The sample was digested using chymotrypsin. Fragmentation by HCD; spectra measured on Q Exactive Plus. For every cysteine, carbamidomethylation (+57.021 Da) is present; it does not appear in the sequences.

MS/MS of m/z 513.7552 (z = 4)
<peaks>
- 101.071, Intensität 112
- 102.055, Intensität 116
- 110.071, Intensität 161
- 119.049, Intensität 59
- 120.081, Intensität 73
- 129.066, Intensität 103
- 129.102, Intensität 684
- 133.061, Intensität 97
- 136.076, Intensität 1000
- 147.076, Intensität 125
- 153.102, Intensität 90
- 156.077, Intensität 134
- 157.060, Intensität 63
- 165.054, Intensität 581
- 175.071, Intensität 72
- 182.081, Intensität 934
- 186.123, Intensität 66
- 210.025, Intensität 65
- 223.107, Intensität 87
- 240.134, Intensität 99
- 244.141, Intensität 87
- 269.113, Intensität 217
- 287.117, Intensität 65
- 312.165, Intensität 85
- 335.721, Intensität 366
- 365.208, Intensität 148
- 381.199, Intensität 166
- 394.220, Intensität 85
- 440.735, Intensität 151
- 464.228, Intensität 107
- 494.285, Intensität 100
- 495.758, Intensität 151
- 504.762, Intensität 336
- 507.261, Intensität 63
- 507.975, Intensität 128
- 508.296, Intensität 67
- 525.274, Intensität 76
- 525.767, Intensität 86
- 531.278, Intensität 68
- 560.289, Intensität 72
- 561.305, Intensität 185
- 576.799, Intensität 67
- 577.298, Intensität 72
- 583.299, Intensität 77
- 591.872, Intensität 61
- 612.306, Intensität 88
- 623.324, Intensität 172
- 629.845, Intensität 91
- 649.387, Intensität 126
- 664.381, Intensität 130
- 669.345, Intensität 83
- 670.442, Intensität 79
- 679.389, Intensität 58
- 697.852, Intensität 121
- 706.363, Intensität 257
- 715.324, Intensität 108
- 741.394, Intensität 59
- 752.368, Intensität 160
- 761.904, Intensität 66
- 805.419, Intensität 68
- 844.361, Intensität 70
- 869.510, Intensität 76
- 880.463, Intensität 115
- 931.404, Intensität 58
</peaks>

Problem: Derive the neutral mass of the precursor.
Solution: With 1.00728 as the proton mass, (m/z − 1.00728) × 4 = 2050.992 Da.

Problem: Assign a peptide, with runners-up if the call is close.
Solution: SRHLEEKQLSEGKSSSSY (very high, 99%)

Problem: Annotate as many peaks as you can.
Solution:
ion	m/z
imm Y	136.076
y1	182.081
b8 2+	504.762
y2	269.113
b9 2+	561.305
b5	623.324
b3	381.199
imm H	110.071
b6	752.368
b8-H2O 2+	495.758
b7 2+	440.735
int. SS-CO	147.076
b12 2+	697.852
imm E	102.055
b7	880.463
imm Q	101.071
y7	715.324
b4	494.285
b2	244.141
b5 2+	312.165
b11 2+	669.345
int. SS	175.071
y8	844.361
b14 2+	805.419
b13 2+	761.904
int. GK	186.123
int. SS-H2O	157.060
y9	931.404

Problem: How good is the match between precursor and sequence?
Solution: The calculated value is m/z 513.7553, and the resulting error is -0.1 ppm.

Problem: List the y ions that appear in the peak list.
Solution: y1, y2, y7, y8 and y9.

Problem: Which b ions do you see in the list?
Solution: b2, b3, b4, b5, b6, b7, b8, b9, b11, b12, b13 and b14.